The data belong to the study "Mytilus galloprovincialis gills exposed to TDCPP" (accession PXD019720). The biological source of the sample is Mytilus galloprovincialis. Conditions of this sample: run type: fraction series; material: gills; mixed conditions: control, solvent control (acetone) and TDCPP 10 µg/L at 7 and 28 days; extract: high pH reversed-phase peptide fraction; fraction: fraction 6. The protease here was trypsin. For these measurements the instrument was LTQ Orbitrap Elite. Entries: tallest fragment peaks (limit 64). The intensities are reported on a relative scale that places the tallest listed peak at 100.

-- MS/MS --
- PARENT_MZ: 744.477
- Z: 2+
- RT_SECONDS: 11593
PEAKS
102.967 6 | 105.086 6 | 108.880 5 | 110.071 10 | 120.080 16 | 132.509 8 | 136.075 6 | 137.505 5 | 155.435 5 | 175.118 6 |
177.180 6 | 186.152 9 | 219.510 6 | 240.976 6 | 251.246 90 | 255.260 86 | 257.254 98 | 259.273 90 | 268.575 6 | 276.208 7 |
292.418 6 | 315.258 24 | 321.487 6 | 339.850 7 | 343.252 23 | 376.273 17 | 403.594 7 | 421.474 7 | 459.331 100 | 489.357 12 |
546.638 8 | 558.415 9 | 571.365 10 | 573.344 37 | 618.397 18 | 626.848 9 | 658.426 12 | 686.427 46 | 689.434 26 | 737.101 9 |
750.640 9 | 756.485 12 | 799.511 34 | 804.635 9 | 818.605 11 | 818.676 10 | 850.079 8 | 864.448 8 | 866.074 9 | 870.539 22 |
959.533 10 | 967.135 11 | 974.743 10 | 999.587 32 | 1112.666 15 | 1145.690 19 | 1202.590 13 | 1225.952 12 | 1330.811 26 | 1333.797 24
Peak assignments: 376.273 -> y1+; 489.357 -> y2+; 618.397 -> y3+; 689.434 -> y4+; 1145.690 -> y8+; 343.252 -> b1+; 573.344 -> b3+; 686.427 -> b4+; 799.511 -> b5+; 870.539 -> b6+; 999.587 -> b7+; 1112.666 -> b8+; 315.258 -> a1+; 658.426 -> a4+
Best hit: [TMT6plex]-ITELLAEIK[TMT6plex]
P(correct): 0.80
Other candidates: [TMT6plex]-LLTELAELK[TMT6plex] 0.20
The fragments do not clearly separate these candidates.
Neutral mass: 1486.939 Da